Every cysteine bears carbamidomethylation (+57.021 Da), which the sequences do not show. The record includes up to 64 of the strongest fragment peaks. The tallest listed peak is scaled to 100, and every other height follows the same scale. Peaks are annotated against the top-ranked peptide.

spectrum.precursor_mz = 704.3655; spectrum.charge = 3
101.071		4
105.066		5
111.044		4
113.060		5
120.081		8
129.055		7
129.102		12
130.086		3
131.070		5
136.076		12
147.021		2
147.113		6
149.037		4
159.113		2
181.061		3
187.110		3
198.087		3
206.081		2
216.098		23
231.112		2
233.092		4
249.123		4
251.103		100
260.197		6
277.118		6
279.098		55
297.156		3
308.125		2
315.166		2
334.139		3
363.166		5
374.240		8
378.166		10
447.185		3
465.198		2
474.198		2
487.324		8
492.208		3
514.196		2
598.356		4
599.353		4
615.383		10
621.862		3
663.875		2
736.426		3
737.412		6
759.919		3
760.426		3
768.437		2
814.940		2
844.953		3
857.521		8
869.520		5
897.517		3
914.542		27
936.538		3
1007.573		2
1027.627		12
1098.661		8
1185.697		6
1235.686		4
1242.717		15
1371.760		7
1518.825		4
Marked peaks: 101.071 = Q immonium | 120.081 = F immonium | 136.076 = Y immonium | 198.087 = internal SQ-H2O | 216.098 = internal SQ | 249.123 = internal FE-CO | 251.103 = a2 | 260.197 = y2 | 277.118 = internal FE | 279.098 = b2 | 297.156 = internal VSQ-H2O | 315.166 = internal VSQ | 334.139 = internal FEG | 363.166 = internal SQF | 378.166 = b3 | 447.185 = b4-H2O | 465.198 = b4 | 487.324 = y4 | 492.208 = internal SQFE | 621.862 = y12^2+ | 759.919 = y14^2+ | 760.426 = y14^2+ isotope | 814.940 = y15-H2O^2+ | 897.517 = y8-NH3 | 914.542 = y8 | 1027.627 = y9 | 1098.661 = y10 | 1185.697 = y11 | 1242.717 = y12 | 1371.760 = y13 | 1518.825 = y14
Peptide candidates:
- DYVSQFEGSALGKQ[+0.9840]LNLKL (confidence 85%)
- DYVSQFEGSALGKQLN[+0.9840]LKL (confidence 5%)
The peaks do not settle the modification site.
PTMs: deamidation on Q14
Chemical formula: C95H151N23O31
Calculated mass: 2110.0946 Da
Error: -9.4 ppm
Intensity explained: 71%
Order taken from the database: D1-Y2, G12-L15, N16-L17, K18-L19

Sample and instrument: Organism: Homo sapiens. Conditions of this sample: material: high density lipoprotein (HDL) particles; clinical group: healthy control; fraction: SCX salt step 200 mM; method: 2D SCX/RP LC-MS/MS, Q Exactive. The method of fragmentation was HCD.